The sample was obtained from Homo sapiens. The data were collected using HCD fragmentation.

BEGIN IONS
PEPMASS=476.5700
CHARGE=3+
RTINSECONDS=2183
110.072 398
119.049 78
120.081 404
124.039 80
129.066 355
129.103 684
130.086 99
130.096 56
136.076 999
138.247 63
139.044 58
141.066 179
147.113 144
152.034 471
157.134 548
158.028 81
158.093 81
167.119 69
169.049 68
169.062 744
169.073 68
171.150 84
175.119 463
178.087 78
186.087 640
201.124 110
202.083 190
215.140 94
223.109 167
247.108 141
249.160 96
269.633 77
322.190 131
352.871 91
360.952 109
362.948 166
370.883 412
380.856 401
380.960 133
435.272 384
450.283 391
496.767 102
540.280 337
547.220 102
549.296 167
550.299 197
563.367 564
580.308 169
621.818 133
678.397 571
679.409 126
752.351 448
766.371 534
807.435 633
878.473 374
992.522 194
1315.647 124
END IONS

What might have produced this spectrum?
{"GQYSNAEDIFRK": "99%"}

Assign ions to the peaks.
| m/z | ion |
|---|---|
| 120.081 | immonium F |
| 129.103 | y1-H2O |
| 130.086 | y1-NH3 |
| 136.076 | immonium Y |
| 147.113 | y1 |
| 158.093 | a2 |
| 169.062 | b2-NH3 |
| 186.087 | b2 |
| 202.083 | internal SN |
| 450.283 | y3 |
| 496.767 | y8++ |
| 540.280 | y9++ |
| 563.367 | y4 |
| 621.818 | y10++ |
| 678.397 | y5 |
| 807.435 | y6 |
| 878.473 | y7 |
| 992.522 | y8 |

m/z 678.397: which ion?
Peak at m/z 678.397, assigned y5: the last 5 residues (DIFRK), charge 1+.